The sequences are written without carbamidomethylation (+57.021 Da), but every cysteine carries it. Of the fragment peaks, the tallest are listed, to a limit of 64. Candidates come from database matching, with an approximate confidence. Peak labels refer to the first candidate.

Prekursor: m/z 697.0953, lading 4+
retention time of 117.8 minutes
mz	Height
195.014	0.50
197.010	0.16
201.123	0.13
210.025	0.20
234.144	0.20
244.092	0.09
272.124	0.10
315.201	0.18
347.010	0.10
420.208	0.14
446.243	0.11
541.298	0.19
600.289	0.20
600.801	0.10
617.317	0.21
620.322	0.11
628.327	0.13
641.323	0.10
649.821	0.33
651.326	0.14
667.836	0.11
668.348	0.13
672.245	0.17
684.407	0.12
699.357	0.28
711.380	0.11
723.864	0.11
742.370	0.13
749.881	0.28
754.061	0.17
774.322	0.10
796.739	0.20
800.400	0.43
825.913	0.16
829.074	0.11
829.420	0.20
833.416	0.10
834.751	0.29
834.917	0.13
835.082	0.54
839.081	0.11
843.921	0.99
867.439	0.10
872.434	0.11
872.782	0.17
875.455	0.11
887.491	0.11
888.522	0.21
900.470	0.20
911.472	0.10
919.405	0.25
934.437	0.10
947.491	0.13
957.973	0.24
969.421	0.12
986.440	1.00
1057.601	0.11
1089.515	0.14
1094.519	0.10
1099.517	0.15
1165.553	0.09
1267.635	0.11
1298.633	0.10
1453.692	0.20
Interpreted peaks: 234.14 is y2; 420.21 is y4; 620.32 is y6; 600.29 is y10^2+; 1298.63 is y11; 649.82 is y11^2+; 699.36 is y12^2+; 749.88 is y13^2+; 800.40 is y14^2+; 843.92 is y15^2+; 900.47 is y16^2+; 957.97 is y17^2+; 315.20 is b3; 541.30 is b5; 628.33 is b6; 742.37 is b7; 986.44 is b9; 1099.52 is b10; 834.92 is y15-18^2+; 969.42 is b9-17; 201.12 is int(IS); 244.09 is int(NE); 672.25 is int(PESNED)
First choice: KVSPESNEDISTTVVYRMESLGEKS (prob. 0.99)
Mods: none; Calculated mass: 2784.3488 Da; Precursor mass error: +1.2 ppm; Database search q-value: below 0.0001; Species: Homo sapiens; Observed mass: 2784.352 Da; Stretches of unproven order: K1-S3, P4-E5, Y16-E19, S20-L21, G22-E23, K24-S25

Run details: Species in the dataset: Homo sapiens and Mus musculus. The protein sample was treated with trypsin for digestion. Which instrument? Q Exactive.